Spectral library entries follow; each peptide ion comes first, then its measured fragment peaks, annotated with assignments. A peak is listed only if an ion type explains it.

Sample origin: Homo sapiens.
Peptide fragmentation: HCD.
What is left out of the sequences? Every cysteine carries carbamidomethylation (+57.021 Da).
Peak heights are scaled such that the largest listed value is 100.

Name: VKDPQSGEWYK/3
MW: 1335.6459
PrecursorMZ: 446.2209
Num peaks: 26
129.102 95 y1-H2O
130.086 15 y1-NH3
136.075 22 immonium Y
147.112 26 y1
159.091 34 immonium W
228.171 16 b2
274.101 4 int(SGE)
284.658 9 b5++
310.175 46 y2
313.149 4 y4++
343.197 51 b3
373.150 11 int(GEW)
469.241 16 int(KDPQ)
489.223 25 y8-NH3++
496.256 45 y3
497.734 23 y8++
568.307 5 b5
607.286 8 y4-H2O
610.783 29 y10-NH3++
619.294 26 y10++
625.296 14 y4
682.319 45 y5
769.350 100 y6
880.387 23 y7-NH3
994.467 22 y8
1109.485 11 y9
Estimated probability: 0.99

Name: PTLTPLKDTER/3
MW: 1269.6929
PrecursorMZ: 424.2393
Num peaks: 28
102.055 35 immonium E
171.113 43 a2
175.119 74 y1
181.097 25 b2-H2O
183.149 39 int(PL-CO)
187.144 100 int(TL-CO)
197.129 17 int(TL-H2O)
199.108 39 b2
211.144 16 int(PL)
215.139 71 int(TL)
217.080 9 int(DT)
294.181 17 b3-H2O
304.160 11 y2
312.192 15 b3
316.188 11 int(TLT)
385.246 9 a4
395.228 14 b4-H2O
405.210 62 y3
413.240 31 b4
429.737 67 y7++
471.254 11 y8-H2O++
480.262 28 y8++
520.236 99 y4
587.323 12 y10++
648.331 91 y5
761.415 40 y6
858.468 91 y7
959.516 21 y8
Estimated probability: 0.99